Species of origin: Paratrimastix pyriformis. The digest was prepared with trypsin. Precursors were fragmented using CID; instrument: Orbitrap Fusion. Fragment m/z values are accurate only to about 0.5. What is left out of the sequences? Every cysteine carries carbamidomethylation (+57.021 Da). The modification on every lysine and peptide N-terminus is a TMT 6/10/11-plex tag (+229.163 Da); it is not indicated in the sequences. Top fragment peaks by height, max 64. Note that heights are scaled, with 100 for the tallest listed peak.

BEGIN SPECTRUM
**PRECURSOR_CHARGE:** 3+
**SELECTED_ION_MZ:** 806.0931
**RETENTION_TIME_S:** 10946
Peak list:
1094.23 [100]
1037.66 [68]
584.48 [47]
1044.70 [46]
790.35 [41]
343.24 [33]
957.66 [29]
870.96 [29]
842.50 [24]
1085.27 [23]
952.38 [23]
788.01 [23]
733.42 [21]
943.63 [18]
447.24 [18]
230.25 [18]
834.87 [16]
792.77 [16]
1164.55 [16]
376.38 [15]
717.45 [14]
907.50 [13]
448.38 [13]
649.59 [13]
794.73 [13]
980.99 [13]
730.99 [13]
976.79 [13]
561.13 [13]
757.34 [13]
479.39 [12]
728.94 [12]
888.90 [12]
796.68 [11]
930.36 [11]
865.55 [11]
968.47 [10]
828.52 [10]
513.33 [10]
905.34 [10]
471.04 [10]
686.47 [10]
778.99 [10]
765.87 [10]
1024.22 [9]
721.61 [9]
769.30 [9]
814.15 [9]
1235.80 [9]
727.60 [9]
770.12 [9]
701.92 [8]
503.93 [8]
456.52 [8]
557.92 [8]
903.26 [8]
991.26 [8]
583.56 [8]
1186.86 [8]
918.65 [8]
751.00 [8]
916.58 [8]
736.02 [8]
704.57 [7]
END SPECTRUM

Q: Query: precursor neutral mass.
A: The neutral mass is 2415.257 Da, from (m/z − 1.00728) × 3.

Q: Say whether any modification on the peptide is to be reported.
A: No, nothing to report.

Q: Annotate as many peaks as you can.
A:
ion	m/z
y2 +PN	230.25
y3 +L	343.24
y5 +GI	513.33
y7 +GY	733.42
y8 +G	790.35
b4	584.48
b6 +PF	828.52
b7 +E	957.66
b8 +S	1044.70
b12(2+)	728.94
b14(2+) +GL	814.15
b15(2+) +G	842.50
b16(2+) +G	870.96
b18(2+) +YG	980.99
b19(2+) +I	1037.66
b20(2+) +L	1094.23
b20-18(2+)	1085.27
b17-18(2+) or y10-17	943.63

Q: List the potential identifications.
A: LAGLPFESPADEGLGGYGILPN
Confidence: 0.99

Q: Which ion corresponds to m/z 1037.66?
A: For m/z 1037.66, the assignment is b19(2+): the first 19 residues (LAGLPFESPADEGLGGYGI), charge 2+.

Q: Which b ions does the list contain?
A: b4, b6, b7, b8, b12, b14, b15, b16, b18, b19 and b20.